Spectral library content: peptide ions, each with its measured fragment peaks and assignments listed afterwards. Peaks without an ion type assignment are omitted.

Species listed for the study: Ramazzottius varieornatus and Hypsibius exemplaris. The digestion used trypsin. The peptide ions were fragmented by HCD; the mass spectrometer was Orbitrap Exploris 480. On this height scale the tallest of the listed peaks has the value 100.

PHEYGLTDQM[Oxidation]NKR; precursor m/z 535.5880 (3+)
175.119 [26] = y1;
207.124 [24] = a2;
217.082 [7] = TD internal;
235.119 [100] = b2;
239.113 [9] = HE-CO internal;
267.108 [22] = HE internal;
303.214 [7] = y2;
338.167 [27] = y5-NH3^2;
346.680 [14] = y5^2;
350.135 [10] = EYG internal;
364.163 [13] = b3;
372.194 [9] = y6-CH4SO^2;
404.192 [8] = y6^2;
417.262 [16] = y3;
422.715 [9] = y7-CH4SO^2;
454.718 [11] = y7^2;
487.195 [7] = HEYG internal;
503.238 [51] = y12^3;
514.255 [17] = p-CH4SO^3;
529.588 [8] = p-H2O^3;
539.769 [17] = y9^2;
564.291 [14] = y4;
584.244 [27] = b5;
589.304 [19] = y10-CH4SO^2;
621.301 [24] = y10^2;
628.353 [15] = y5-CH4SO;
653.823 [19] = y11-CH4SO^2;
669.340 [15] = a6;
675.328 [8] = y5-NH3;
676.817 [15] = y11-H2O^2;
685.828 [19] = y11^2;
692.348 [18] = y5;
697.333 [21] = b6;
754.356 [12] = y12^2;
807.379 [22] = y6;
844.423 [20] = y7-CH4SO;
908.426 [29] = y7;
1014.530 [14] = y9-CH4SO;
1078.530 [14] = y9;
1177.590 [6] = y10-CH4SO
Probability correct: 99%

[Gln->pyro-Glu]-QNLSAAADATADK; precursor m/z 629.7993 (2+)
131.081 [6] = SA-CO internal;
147.113 [21] = y1;
159.076 [6] = SA internal;
173.129 [9] = LS-CO internal;
183.113 [11] = LS-H2O internal;
201.123 [13] = LS internal;
226.083 [14] = b2;
262.139 [25] = y2;
311.173 [29] = a3;
333.176 [22] = y3;
339.167 [36] = b3;
408.188 [80] = b4-H2O;
426.192 [26] = b4;
434.225 [20] = y4;
479.224 [34] = b5-H2O;
497.234 [13] = b5;
505.263 [23] = y5;
620.286 [26] = y6;
691.326 [55] = y7;
762.362 [100] = y8;
833.399 [71] = y9;
902.432 [8] = y10-H2O;
920.433 [54] = y10;
1033.514 [7] = y11
Probability correct: 99%

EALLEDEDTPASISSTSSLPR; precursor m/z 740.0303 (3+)
169.097 [8] = PA internal;
173.092 [7] = a2;
173.128 [10] = SI-CO internal;
175.119 [4] = y1;
183.076 [6] = b2-H2O;
201.087 [21] = b2;
201.123 [4] = SI internal;
217.081 [3] = DT internal;
227.065 [3] = ED-H2O internal;
238.119 [23] = PAS-H2O internal;
243.134 [5] = LE internal;
245.076 [4] = ED internal;
255.145 [8] = y2-NH3;
256.128 [10] = PAS internal;
270.145 [4] = TPA internal;
272.172 [22] = y2;
296.162 [5] = b3-H2O;
314.171 [19] = b3;
358.161 [3] = LED internal;
385.255 [6] = y3;
399.260 [3] = a4;
409.246 [6] = b4-H2O;
427.256 [5] = b4;
456.248 [4] = PASIS internal;
461.154 [4] = DEDT internal;
472.288 [15] = y4;
538.288 [3] = b5-H2O;
556.301 [6] = b5;
559.320 [25] = y5;
601.825 [9] = y12^2;
653.310 [3] = b6-H2O;
660.369 [24] = y6;
671.329 [4] = b6;
729.388 [3] = y7-H2O;
747.400 [42] = y7;
816.415 [8] = y8-H2O;
834.432 [100] = y8;
915.395 [8] = b8;
947.518 [16] = y9;
998.429 [15] = b9-H2O;
1016.440 [28] = b9;
1034.547 [22] = y10;
1105.586 [8] = y11;
1202.639 [17] = y12;
1253.556 [10] = b12-H2O;
1271.559 [4] = b12
Probability correct: 99%